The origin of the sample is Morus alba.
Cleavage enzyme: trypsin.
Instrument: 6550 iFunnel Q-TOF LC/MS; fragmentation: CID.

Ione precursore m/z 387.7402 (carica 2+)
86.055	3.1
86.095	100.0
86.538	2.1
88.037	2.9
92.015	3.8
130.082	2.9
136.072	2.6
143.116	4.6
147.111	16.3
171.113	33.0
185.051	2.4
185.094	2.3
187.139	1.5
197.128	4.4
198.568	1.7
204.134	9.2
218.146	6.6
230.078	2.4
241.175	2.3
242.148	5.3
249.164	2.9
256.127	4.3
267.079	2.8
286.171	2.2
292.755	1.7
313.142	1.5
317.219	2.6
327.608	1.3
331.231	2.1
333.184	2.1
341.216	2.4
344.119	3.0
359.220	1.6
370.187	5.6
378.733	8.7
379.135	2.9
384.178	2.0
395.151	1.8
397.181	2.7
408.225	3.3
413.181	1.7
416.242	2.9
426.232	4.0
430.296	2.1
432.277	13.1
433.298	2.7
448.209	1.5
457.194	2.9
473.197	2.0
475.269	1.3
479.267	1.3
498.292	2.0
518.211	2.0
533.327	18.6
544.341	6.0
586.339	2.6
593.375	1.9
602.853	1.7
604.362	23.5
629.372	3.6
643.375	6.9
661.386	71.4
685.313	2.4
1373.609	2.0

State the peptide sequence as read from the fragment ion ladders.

Precursor record: m/z 387.7402 | charge 2+ | neutral mass 773.466 Da.

y ladder (C-terminus first), start = water + proton (19.018):
y1 147.111: +128.093 = K
y2 218.146: +71.035 = A
y3 331.231: +113.085 = L/I
y4 432.277: +101.046 = T
y5 533.327: +101.050 = T
y6 604.362: +71.035 = A
y7 661.386: +57.024 = G
Remainder from the last y ion to MH+: 113.09 = L/I

The b series is read from the N-terminus and starts from a proton (1.007):
b2 171.113: +170.106 = a mass that would fit A + V, or G + L/I
b3 242.148: +71.035 = A

The match is the peptide LGATTIAK. Its calculated mass is 773.465 Da. Telling L from I takes more than these masses.

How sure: 99%
Assigned peaks: 86.095 [imm(L/I)], 143.116 [a2], 147.111 [y1], 171.113 [b2], 218.146 [y2], 242.148 [b3], 331.231 [y3], 378.733 [precursor-H2O^2+], 426.232 [b5-H2O], 432.277 [y4], 533.327 [y5], 604.362 [y6], 643.375 [y7-H2O], 661.386 [y7]